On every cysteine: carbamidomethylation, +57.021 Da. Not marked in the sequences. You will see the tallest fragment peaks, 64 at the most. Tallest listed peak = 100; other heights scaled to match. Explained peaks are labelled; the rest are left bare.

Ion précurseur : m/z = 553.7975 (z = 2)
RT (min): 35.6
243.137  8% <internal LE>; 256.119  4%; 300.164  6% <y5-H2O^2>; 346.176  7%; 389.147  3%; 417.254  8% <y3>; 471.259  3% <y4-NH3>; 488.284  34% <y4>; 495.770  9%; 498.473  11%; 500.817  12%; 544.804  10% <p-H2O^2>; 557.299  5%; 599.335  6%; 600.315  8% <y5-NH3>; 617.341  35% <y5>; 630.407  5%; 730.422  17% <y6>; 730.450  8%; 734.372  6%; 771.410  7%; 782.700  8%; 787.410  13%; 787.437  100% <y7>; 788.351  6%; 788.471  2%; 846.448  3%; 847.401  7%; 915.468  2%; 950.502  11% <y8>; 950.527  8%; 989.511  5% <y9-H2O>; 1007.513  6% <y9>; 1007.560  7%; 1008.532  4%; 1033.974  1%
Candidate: VGYGLEAELR [secure, 99%]
PTMs: none
Elemental formula: C49H79N13O16
Theoretical neutral mass: 1105.5768 Da
Precursor error: +3.3 ppm
Share of listed intensity explained: 63%
Backbone bonds with an ion: 7 of 9
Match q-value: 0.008
Neutral mass: 1105.580 Da

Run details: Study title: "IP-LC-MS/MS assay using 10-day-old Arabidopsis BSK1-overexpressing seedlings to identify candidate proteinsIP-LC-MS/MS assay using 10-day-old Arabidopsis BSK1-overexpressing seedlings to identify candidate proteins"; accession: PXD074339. Taxonomy: Arabidopsis thaliana. Conditions of this sample: material: seedlings; time: 10 days; extract: anti-GFP immunoprecipitation. Cleavage enzyme: trypsin. Fragmentation: CID; instrument: timsTOF Pro.